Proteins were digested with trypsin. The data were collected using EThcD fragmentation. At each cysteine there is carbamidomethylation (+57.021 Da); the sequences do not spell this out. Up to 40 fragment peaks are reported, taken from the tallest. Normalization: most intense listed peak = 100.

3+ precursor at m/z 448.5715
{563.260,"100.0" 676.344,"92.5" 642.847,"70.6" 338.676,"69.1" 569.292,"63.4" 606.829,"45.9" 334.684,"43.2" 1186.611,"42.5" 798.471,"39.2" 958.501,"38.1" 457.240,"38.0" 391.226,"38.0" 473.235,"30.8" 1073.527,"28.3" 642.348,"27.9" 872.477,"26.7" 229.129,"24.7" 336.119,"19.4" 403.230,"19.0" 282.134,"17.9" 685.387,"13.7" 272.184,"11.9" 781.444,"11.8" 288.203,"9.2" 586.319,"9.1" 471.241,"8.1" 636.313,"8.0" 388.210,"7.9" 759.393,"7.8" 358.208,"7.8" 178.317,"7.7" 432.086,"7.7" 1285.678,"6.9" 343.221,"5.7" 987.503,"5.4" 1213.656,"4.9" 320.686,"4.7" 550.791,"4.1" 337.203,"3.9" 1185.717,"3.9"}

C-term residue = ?
The residue is arginine (R).

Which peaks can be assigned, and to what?
y2 288.20 | y3 403.23 | y4 563.26 | y4(2+) 282.13 | y5 676.34 | y5(2+) 338.68 | y6(2+) 388.21 | y9(2+) 550.79 | z2 272.18 | z6 759.39 | z7 872.48 | z8 987.50 | z10(2+) 606.83 | b5 569.29 | b6(2+) 334.68 | b7 781.44 | b7(2+) 391.23 | b8(2+) 471.24 | c3 358.21 | c4 473.24 | c5 586.32 | c6 685.39 | c7 798.47 | c8 958.50 | c9 1073.53 | c10 1186.61 | z10+1 1213.66

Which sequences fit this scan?
DKPDLVICDLR
ID confidence: confident, 99%
Other contenders: nothing close

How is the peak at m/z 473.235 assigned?
The peak at m/z 473.235 comes from c4, that is, the first 4 residues (DKPD), charge 1+.

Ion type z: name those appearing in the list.
z2, z6, z7, z8 and z10.